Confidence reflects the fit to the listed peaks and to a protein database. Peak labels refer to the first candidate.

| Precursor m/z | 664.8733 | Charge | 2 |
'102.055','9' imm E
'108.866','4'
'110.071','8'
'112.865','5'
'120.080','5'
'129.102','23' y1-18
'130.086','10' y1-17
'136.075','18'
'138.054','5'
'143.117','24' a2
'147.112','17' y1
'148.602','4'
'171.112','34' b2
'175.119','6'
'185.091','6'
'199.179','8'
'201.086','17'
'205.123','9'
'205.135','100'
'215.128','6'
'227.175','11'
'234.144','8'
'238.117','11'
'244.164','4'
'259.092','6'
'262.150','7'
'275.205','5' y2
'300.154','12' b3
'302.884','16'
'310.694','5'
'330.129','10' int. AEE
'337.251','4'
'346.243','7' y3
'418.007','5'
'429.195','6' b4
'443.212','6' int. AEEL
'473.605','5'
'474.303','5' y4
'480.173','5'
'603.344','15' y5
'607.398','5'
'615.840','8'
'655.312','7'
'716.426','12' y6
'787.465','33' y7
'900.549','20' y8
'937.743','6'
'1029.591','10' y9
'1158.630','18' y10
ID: VAEELALEQAKK, probability 99%
Modifications: none | Theoretical neutral mass: 1327.7347 Da | Precursor neutral mass: 1327.732 Da | Stretches of unproven order: V1-A2

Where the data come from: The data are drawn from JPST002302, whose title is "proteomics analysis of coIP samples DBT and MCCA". In terms of species, the sample is from Mus musculus. Experimental condition: genotype: wild type; treatment: anti-DBT antibody pull-down. The protease used was trypsin. Measured on Q Exactive (HCD).